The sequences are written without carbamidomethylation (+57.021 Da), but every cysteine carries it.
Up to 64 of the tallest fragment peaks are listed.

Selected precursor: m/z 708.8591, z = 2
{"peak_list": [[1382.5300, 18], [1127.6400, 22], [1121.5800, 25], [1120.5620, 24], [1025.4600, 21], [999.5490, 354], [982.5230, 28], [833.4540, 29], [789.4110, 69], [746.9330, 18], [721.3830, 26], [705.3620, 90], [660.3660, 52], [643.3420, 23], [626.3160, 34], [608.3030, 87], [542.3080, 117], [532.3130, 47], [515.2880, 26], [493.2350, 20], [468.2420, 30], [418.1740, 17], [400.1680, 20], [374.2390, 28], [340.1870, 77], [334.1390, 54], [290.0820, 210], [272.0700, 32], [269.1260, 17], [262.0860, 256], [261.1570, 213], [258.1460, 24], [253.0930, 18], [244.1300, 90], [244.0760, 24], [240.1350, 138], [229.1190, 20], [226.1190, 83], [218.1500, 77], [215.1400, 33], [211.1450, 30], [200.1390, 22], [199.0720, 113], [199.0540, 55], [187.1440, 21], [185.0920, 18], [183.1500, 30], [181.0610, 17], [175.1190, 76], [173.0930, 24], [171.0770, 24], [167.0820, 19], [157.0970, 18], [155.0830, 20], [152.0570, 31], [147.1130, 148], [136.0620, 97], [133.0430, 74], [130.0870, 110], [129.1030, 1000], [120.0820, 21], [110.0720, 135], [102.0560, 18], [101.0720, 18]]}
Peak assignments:
* 147.1130 = y1
* 261.1570 = y2
* 374.2390 = y3
* 532.3130 = y5
* 660.3660 = y6
* 789.4110 = y7
* 999.5490 = y9
* 1127.6400 = y10
* 290.0820 = b2
* 418.1740 = b3
* 129.1030 = y1-H2O
* 130.0870 = y1-NH3
* 244.1300 = y2-NH3
* 515.2880 = y5-NH3
* 643.3420 = y6-NH3
* 982.5230 = y9-NH3
* 272.0700 = b2-H2O
* 400.1680 = b3-H2O
* 1025.4600 = b9-H2O
* 133.0430 = a1
* 262.0860 = a2
* 340.1870 = internal-PLE
* 626.3160 = internal-PLEQGT
* 101.0720 = Imm-Q
* 102.0560 = Imm-E
Interpretation: CEKPLEQGTINK, confident, 99%
Modified residues: only the fixed ones
Calculated mass: 1415.7079 Da
Error: -3.0 ppm
Matched intensity: 63%
Source protein: CTP synthase (pyr-7, Q7RZV2)
Location: 216-227
Taxon: Neurospora crassa
Measured neutral mass: 1415.704 Da

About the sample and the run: Species sampled: Neurospora crassa. The sample: strain: FGSC 2489; genotype: wild type; medium: Vogel's salts, pre-grown on 2% sucrose; treatment: cellobiose; dose: 0.5%; time: 2 minute. The protein sample was treated with trypsin for digestion. Spectra from Q Exactive.